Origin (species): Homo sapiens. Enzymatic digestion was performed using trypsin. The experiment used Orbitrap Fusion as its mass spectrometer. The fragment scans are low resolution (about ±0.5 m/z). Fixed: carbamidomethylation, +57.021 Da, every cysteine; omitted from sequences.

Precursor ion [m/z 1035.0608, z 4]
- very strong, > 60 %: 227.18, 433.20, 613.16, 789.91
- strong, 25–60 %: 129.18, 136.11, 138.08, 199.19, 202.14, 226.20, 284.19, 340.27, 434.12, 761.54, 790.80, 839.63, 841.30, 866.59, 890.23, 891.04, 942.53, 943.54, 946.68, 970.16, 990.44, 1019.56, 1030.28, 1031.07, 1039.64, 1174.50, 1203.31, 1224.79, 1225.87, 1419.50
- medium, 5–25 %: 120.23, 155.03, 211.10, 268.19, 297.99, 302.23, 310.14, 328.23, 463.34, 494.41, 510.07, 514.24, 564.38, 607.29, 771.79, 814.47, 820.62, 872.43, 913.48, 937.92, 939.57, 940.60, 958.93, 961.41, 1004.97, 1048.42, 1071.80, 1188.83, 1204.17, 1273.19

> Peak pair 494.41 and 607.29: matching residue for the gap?
The residue mass of leucine or isoleucine (L/I) is 113.08, which matches the gap of 112.88.

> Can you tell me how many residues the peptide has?
The peptide is 39 residues long.

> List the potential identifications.
  LLLPGIYTVSATAPGYDPETVTVTVGPAEPTLVNFHLKR: 0.99

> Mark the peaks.
120.23,imm. F
136.11,imm. Y
199.19,a2
227.18,b2
340.27,b3
494.41,b5
564.38,y9^2+
607.29,b6
613.16,y10^2+
761.54,y13^2+
789.91,y14^2+
814.47,y6
839.63,y15^2+
890.23,y16^2+
913.48,y7
939.57,y17^2+
942.53,a9
946.68,y26^3+
970.16,y27^3+
1039.64,y19^2+ or b10-H2O
1203.31,y22^2+
1224.79,y10
1225.87,y10 isotope
1419.50,y26^2+

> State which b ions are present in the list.
b2, b3, b5 and b6.

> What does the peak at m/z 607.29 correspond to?
Identity of m/z 607.29: b6 - the first 6 residues (LLLPGI), charge 1+.

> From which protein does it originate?
Carboxypeptidase N catalytic chain (CPN1, P15169), residues 379 to 417.